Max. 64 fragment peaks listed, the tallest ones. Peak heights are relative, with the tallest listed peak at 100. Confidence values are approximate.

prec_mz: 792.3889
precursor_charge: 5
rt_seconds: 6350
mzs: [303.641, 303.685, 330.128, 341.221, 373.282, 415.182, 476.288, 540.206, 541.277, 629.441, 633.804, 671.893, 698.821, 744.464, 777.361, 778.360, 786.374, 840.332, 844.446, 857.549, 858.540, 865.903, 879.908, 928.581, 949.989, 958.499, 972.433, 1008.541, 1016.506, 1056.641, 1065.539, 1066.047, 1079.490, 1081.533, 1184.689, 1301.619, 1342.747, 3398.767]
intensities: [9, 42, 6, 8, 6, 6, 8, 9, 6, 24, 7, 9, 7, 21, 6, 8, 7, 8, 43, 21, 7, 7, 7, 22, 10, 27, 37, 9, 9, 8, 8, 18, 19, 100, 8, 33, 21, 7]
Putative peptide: HGESEWNKANLFTGWADVDLSEEGTQQAIDAGKLIK, fairly confident, 90%
Modifications: none; Elemental formula: C174H265N47O59; From protein: 2,3-bisphosphoglycerate-dependent phosphoglycerate mutase (gpmA, P59161); Protein positions: 9-44; Species: Streptococcus mutans; Observed mass: 3956.908 Da; Order not shown by the fragments: H1-E5, W6-N7, K8-L11, F12-G14, W15-A16, S21-E23, G24-T25, A31-K33, L34-K36
Assignments:
- y3, 373.282
- y6, 629.441
- y7, 744.464
- y8, 857.549
- y9, 928.581
- y10, 1056.641
- y11, 1184.689
- y13, 1342.747
- y13++, 671.893
- y16++, 844.446
- y18++, 958.499
- y20++, 1065.539
- b5, 540.206
- b7, 840.332
- b11++, 633.804
- b14++, 786.374
- b17++, 972.433
- b19++, 1079.490
- y18-NH3++, 949.989
- b12-NH3++, 698.821
- b14-H2O++, 777.361
- int(DVD), 330.128
- y20++ M+1, 1066.047

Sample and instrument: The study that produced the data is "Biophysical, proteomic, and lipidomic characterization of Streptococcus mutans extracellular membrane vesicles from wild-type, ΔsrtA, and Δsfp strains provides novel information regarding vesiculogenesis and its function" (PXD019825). Species sampled: Streptococcus mutans serotype C. Sample conditions: material: cytoplasmic membrane; medium: Terleckyj defined medium; genotype: wild type. The digest was prepared with trypsin. MS/MS acquired on Q Exactive HF.